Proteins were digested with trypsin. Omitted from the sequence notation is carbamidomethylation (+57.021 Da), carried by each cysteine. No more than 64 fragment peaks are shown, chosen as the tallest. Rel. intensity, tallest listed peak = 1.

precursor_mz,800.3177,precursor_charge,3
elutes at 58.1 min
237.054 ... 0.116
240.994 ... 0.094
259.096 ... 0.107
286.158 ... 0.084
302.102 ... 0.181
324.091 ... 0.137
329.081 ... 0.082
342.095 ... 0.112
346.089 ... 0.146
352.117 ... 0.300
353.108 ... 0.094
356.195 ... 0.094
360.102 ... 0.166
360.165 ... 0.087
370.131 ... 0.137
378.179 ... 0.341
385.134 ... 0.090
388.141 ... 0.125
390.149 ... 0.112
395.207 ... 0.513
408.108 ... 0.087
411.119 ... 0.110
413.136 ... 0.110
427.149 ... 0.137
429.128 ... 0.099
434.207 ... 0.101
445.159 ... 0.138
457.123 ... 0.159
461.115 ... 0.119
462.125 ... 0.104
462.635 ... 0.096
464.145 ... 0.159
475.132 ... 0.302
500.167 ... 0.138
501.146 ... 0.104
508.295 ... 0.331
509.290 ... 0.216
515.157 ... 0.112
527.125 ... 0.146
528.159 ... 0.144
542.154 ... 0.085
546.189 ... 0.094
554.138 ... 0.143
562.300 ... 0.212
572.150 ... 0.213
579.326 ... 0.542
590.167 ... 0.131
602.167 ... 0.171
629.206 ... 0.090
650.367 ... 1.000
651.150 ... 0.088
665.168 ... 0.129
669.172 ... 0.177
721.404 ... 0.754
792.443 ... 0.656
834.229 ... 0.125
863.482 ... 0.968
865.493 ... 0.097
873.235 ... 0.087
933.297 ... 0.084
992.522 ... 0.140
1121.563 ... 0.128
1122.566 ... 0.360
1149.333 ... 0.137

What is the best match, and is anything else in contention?
DEDDDDEGEEEEEAAAAAIGYR
Posterior probability: 99%

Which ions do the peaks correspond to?
- 259.10: int(EE)
- 302.10: int(DEG)
- 342.10: b3-H2O
- 346.09: int(DDD)
- 360.10: b3
- 378.18: y3-NH3
- 388.14: int(EEE)
- 395.21: y3
- 445.16: int(EGEE)
- 457.12: b4-H2O
- 461.12: int(DDDD)
- 475.13: b4
- 508.30: y4
- 562.30: y5-NH3
- 572.15: b5-H2O
- 579.33: y5
- 590.17: b5
- 650.37: y6
- 721.40: y7
- 792.44: y8
- 834.23: b7
- 863.48: y9
- 873.24: b8-H2O
- 992.52: y10
- 1121.56: y11
- 1149.33: b10

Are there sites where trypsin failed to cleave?
No.